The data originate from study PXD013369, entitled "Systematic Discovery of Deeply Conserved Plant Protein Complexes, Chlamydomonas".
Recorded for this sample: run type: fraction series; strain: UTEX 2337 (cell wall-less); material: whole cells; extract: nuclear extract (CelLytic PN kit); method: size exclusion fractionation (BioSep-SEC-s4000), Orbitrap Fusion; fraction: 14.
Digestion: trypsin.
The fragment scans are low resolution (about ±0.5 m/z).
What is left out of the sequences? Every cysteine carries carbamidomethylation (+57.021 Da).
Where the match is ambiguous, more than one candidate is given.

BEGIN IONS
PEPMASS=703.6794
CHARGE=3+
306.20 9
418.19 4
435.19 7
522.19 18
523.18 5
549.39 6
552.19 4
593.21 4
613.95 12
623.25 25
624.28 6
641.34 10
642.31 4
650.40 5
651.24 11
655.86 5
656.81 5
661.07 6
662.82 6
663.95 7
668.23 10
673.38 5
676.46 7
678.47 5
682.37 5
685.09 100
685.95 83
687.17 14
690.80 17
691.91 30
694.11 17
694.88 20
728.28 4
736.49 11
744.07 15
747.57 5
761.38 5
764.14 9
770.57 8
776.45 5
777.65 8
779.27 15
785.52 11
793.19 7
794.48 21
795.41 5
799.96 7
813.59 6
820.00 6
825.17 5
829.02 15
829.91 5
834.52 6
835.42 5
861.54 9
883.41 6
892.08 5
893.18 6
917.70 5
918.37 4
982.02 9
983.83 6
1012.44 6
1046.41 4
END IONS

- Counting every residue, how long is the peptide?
  Peptide length = 19 residues.

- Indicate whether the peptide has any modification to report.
  None.

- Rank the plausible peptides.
  EAQLQAAQSAVEFLTSQCK [very high]

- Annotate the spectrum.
  418.19,y3-NH3+
435.19,y3+
522.19,y4+
523.18,y4+ isotope
613.95,b12++
623.25,y5+
641.34,b6+
642.31,b6+ isotope
736.49,y6+
744.07,b14++
770.57,y14++
785.52,b15-H2O++
794.48,b15++
829.02,b16-H2O++
834.52,y15++
883.41,y7+
1012.44,y8+

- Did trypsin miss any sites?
  Zero.

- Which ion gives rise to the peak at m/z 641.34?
  The signal at m/z 641.34 corresponds to b6+, namely the first 6 residues (EAQLQA), charge 1+.

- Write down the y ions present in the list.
  y3, y4, y5, y6, y7, y8, y14 and y15.

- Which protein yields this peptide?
  Uncharacterized protein (CHLRE_17g720450v5, A0A2K3CQA7), residues 291 to 309.